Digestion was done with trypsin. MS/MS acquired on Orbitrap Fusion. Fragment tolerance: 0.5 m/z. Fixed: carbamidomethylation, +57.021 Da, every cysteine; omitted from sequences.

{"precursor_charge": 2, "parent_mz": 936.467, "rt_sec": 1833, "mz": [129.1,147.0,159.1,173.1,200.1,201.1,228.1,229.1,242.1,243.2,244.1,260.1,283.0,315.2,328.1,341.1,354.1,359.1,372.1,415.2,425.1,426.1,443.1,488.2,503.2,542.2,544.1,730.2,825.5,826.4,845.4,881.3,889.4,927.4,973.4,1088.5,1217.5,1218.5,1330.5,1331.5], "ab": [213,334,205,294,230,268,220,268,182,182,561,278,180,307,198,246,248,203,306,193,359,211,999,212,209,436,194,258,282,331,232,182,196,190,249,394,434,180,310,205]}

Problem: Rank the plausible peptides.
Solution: {"DGAAGAVLEDQDIEEVLK": "99%"}

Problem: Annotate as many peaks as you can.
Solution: [(147.0, "y1"), (260.1, "y2"), (359.1, "y3"), (488.2, "y4"), (730.2, "y6"), (845.4, "y7"), (973.4, "y8"), (1088.5, "y9"), (1217.5, "y10"), (1330.5, "y11"), (173.1, "b2"), (244.1, "b3"), (315.2, "b4"), (372.1, "b5"), (443.1, "b6"), (542.2, "b7"), (129.1, "y1-18"), (242.1, "y2-18"), (341.1, "y3-18"), (354.1, "b5-18"), (425.1, "b6-18"), (881.3, "b10-18"), (415.2, "a6"), (927.4, "precursor-18^2"), (1218.5, "y10 13C"), (1331.5, "y11 13C")]

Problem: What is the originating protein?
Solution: Non-specific lethal 1, isoform M (nsl1, E2QD16, Drosophila melanogaster), residues 299 to 316; the same sequence is also encoded elsewhere (other genes: 2).